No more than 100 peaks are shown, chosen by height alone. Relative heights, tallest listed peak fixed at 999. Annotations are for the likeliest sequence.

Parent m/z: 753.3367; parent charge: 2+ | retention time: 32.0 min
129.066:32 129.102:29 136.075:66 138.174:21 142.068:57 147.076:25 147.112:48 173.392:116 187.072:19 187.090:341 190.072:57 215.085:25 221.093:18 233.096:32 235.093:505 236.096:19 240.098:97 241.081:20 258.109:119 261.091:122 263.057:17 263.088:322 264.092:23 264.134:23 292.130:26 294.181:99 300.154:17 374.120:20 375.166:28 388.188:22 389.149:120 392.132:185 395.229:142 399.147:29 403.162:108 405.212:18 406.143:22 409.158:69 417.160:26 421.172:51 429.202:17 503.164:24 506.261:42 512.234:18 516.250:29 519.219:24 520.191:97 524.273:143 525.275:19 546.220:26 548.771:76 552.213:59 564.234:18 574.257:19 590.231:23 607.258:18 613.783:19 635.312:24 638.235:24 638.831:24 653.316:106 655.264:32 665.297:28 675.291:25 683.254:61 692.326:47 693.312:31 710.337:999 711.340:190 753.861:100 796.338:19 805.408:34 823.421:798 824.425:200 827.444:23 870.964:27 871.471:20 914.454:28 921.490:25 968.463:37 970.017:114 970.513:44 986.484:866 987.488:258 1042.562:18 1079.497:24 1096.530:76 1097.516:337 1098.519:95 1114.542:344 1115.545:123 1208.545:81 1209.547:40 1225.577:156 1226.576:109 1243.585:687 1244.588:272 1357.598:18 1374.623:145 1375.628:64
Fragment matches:
  147.112 y1 +K
  294.181 y2 +F
  395.229 y3 +T
  524.273 y4 +E
  653.316 y5 +E
  710.337 y6 +G
  823.421 y7 +L
  986.484 y8 +Y
  1114.542 y9 +Q
  1243.585 y10 +E
  1374.623 y11 +M
  263.088 b2 +MM
  392.132 b3 +E
  520.191 b4 +Q
  683.254 b5 +Y
  796.338 b6 +L
  129.102 y1-H2O
  506.261 y4-H2O
  692.326 y6-H2O
  693.312 y6-NH3
  805.408 y7-H2O
  1096.530 y9-H2O
  1097.516 y9-NH3
  548.771 y9-H2O++
  1225.577 y10-H2O
  613.783 y10-NH3++
  1357.598 y11-NH3
  374.120 b3-H2O
  503.164 b4-NH3
  235.093 a2
  187.072 int. GE
  233.096 int. ME-CO
  240.098 int. EQ-H2O
  258.109 int. EQ
  261.091 int. ME
  264.134 int. QY-CO
  292.130 int. QY
  300.154 int. LGE
  389.149 int. MEQ
  403.162 int. EQY-H2O
  405.212 int. QYL
  417.160 int. GEET
  421.172 int. EQY
  552.213 int. MEQY
  136.075 imm Y
  236.096 a2 isotope
  264.092 b2 isotope
  525.275 y4 isotope
  711.340 y6 isotope
  824.425 y7 isotope
  987.488 y8 isotope
  1098.519 y9-NH3 isotope
  1115.545 y9 isotope
  1226.576 y10-H2O isotope
  1244.588 y10 isotope
  1375.628 y11 isotope
Best match: MMEQYLGEETFK [0.99]
Modifications: none
Molecular formula: C66H100N14O22S2
Calculated mass: 1504.6578 Da
Precursor error: +0.7 ppm
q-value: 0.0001
Protein: Aminopeptidase (pepN, A0A0D8FXE1)
Protein's organism: Ferrimicrobium acidiphilum
Measured neutral mass: 1504.659 Da

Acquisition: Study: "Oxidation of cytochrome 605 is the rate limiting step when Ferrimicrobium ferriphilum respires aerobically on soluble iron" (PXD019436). The specimen is from Ferrimicrobium acidiphilum DSM 19497. Conditions of this sample: run type: fraction series; strain: DSM 19497; material: cells; fraction: basic reverse phase fraction 09. Digested with trypsin. Instrument: Orbitrap Fusion, HCD.